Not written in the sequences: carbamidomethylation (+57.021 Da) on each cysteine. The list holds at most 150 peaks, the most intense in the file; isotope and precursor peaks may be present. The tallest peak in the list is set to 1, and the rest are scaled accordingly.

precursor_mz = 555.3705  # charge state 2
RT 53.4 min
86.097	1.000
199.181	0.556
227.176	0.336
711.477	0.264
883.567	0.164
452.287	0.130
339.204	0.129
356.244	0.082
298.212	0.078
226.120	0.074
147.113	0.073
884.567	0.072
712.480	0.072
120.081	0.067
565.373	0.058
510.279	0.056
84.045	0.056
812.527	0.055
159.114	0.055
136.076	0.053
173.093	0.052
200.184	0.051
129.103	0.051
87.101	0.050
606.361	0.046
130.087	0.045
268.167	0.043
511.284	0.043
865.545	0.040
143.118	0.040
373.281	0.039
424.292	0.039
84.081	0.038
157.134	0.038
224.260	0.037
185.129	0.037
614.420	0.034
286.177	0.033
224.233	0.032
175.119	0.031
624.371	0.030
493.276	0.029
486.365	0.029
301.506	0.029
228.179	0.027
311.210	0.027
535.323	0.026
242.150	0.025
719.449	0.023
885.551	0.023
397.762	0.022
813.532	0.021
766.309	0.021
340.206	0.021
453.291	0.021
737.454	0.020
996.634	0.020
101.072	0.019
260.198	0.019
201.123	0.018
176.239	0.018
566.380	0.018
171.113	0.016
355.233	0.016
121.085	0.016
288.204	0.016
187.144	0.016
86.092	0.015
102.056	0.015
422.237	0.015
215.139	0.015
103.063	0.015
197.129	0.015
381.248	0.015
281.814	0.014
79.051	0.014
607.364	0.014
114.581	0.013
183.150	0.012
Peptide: ILATPGALLIK
Confidence: 99%
Chemical formula: C53H96N12O13; Monoisotopic mass: 1108.7220 Da; Mass error: +4.0 ppm; Share of listed intensity explained: 82%; Bonds covered: 9 of 10; Residues whose order the peaks leave open: G6-A7
Marked peaks: 86.10 imm. L/I; 199.18 a2+; 227.18 b2+; 711.48 y7+; 883.57 y9+; 452.29 int PGALL; 339.20 int PGAL; 356.24 y7++; 298.21 b3+; 226.12 int PGA; 147.11 y1+; 884.57 y9+ iso1; 712.48 y7+ iso1; 565.37 int PGALLI; 812.53 y8+; 173.09 int AT; 200.18 a2+ iso1; 129.10 y1-H2O+; 87.10 imm. L/I iso1; 606.36 b7-H2O+; 130.09 y1-NH3+; 268.17 int LAT-H2O; 865.55 y9-H2O+; 373.28 y3+; 84.08 imm. K-NH3; 157.13 int LA-CO; 185.13 int LA; 614.42 y6+; 286.18 int LAT; 624.37 b7+; 486.37 y4+; 228.18 b2+ iso1; 535.32 b6-H2O+; 242.15 int GAL; 719.45 b8-H2O+; 397.76 y8-H2O++; 813.53 y8+ iso1; 340.21 int PGAL iso1; 453.29 int PGALL iso1; 737.45 b8+; 996.63 y10+; 260.20 y2+; 566.38 int PGALLI iso1; 355.23 int GALL; 381.25 b4-H2O+; 607.36 b7-H2O+ iso1

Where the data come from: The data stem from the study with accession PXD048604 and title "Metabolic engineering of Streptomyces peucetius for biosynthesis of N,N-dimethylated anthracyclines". Species: Streptomyces peucetius subsp. caesius. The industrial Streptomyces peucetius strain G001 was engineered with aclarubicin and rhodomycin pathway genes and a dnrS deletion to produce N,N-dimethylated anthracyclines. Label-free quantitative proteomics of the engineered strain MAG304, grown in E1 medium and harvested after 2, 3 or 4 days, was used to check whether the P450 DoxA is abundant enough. The digesting enzyme was trypsin. Precursors were fragmented using HCD; instrument: Q Exactive HF.